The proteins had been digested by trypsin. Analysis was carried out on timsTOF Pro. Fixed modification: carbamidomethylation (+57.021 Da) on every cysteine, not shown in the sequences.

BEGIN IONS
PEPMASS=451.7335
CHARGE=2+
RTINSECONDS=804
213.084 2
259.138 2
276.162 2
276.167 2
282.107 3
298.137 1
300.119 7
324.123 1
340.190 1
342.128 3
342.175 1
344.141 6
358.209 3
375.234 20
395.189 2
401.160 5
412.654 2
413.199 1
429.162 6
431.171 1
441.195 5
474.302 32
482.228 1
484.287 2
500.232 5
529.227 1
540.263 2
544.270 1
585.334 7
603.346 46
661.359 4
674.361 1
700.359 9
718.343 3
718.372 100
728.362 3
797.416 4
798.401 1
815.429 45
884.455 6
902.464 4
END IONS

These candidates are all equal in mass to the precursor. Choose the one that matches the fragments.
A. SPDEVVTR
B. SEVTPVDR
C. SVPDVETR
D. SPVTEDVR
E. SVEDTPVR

Option A.

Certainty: near certain, 99%
What each peak is: 259.138 y(2)-NH3; 276.167 y(2); 282.107 b(3)-H2O; 300.119 b(3); 342.128 int. PDE; 358.209 y(3)-NH3; 375.234 y(3); 429.162 b(4); 441.195 int. PDEV; 474.302 y(4); 540.263 int. PDEVV; 585.334 y(5)-H2O; 603.346 y(5); 700.359 y(6)-H2O; 718.372 y(6); 797.416 y(7)-H2O; 798.401 y(7)-NH3; 815.429 y(7)